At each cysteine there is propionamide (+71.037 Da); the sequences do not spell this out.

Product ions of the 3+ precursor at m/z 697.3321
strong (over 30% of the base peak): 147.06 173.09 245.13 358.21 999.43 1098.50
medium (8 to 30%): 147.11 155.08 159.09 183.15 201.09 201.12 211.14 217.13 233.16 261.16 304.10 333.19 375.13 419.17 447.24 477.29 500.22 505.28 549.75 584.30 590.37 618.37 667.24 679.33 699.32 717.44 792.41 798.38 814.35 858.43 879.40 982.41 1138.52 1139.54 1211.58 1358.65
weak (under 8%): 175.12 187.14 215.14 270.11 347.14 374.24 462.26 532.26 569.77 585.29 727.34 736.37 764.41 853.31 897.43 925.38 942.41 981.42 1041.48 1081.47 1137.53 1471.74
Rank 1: AECPFLFLVGQDDHNWK - confident, 99%
Modified residues: only the fixed ones; Calculated mass: 2088.9727 Da; Share of listed intensity explained: 66%; Bond coverage: 14 of 16; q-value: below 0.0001; Source protein: ACOT2 protein (ACOT2, A6QQA9); Location: 357-373; Species: Bos taurus; Neutral mass: 2088.974 Da; Order not fixed by the main ion series: A1-E2, P4-F5
Assignments:
- 147.11: y1
- 333.19: y2
- 447.24: y3
- 584.30: y4
- 699.32: y5
- 814.35: y6
- 942.41: y7
- 999.43: y8
- 500.22: y8²⁺
- 1098.50: y9
- 549.75: y9²⁺
- 1211.58: y10
- 1358.65: y11
- 1471.74: y12
- 736.37: y12²⁺
- 858.43: y14²⁺
- 201.09: b2
- 375.13: b3
- 879.40: b7
- 925.38: y7-NH3
- 981.42: y8-H2O
- 1081.47: y9-NH3
- 173.09: a2
- 347.14: a3
- 217.13: PF-CO internal
- 233.16: FL-CO internal
- 245.13: PF internal
- 261.16: FL internal
- 304.10: EC internal
- 358.21: PFL internal
- 374.24: LFL internal
- 419.17: CPF internal
- 505.28: PFLF internal
- 532.26: CPFL internal
- 618.37: PFLFL internal
- 717.44: PFLFLV internal
- 159.09: immonium W

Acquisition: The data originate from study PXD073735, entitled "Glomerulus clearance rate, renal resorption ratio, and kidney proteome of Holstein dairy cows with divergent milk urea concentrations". Material from Bos taurus was analysed. Sample conditions: strain: German Holstein; material: kidney cortex and medulla; medium: total mixed ration, 15% crude protein. Proteins were proteolysed with trypsin. Instrument = Q Exactive HF.